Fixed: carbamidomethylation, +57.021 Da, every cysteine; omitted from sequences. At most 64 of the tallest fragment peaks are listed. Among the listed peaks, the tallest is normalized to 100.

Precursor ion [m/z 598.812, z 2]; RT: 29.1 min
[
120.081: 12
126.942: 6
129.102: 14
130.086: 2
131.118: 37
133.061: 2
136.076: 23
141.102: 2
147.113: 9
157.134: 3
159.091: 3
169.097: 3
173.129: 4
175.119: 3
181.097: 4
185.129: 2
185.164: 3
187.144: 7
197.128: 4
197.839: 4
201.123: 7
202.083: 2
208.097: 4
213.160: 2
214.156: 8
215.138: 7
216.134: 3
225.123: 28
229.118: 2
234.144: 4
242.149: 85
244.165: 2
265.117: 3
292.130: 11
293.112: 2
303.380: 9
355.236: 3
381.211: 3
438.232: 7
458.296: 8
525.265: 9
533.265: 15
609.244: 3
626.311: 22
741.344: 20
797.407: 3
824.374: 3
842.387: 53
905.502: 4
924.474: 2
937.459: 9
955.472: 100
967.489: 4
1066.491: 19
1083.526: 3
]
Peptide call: LQITDTSGFSK
Reliability: very strong, 99%
Other candidates: none in contention
Modified residues: none | Elemental formula: C52H85N13O19 | Calculated monoisotopic mass: 1195.6085 Da | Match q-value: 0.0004 | Observed mass: 1195.609 Da | Cleavage: one end was not made by the enzyme
Ion assignments: immonium F at 120.08, y1-H2O+ at 129.10, y1-NH3+ at 130.09, y1+ at 147.11, internal IT-CO at 187.14, internal IT-H2O at 197.13, a2+ at 214.16, internal IT at 215.14, y2-H2O+ at 216.13, b2-NH3+ at 225.12, y2+ at 234.14, b2+ at 242.15, internal SGF at 292.13, b3+ at 355.24, y3+ at 381.21, y4+ at 438.23, y5+ at 525.27, y10-H2O++ at 533.27, y6+ at 626.31, y7+ at 741.34, y8-H2O+ at 824.37, y8+ at 842.39, y9-H2O+ at 937.46, y9+ at 955.47, y10-NH3+ at 1066.49, y10+ at 1083.53

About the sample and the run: The protein sample was treated with trypsin for digestion. These are HCD spectra.